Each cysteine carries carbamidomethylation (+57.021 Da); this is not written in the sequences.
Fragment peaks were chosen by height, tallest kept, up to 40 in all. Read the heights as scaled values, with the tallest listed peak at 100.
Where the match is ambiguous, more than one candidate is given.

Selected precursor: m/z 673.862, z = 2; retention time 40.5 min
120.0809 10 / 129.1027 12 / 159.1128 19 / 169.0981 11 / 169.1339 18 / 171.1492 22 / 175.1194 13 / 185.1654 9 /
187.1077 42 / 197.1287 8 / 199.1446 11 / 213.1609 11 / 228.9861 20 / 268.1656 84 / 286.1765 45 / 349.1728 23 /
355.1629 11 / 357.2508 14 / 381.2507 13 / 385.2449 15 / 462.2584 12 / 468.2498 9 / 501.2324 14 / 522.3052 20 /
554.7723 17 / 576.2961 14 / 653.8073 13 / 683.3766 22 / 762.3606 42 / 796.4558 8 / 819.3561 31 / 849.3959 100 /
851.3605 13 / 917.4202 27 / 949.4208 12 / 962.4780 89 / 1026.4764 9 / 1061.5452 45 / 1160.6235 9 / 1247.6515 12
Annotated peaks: none made
Top hit: not identified

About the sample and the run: Recorded for this sample: organism: Metallosphaera javensis; material: whole cells; treatment: none (host monoculture). Protease used: trypsin. Fragmentation by HCD; spectra measured on Orbitrap Exploris 480.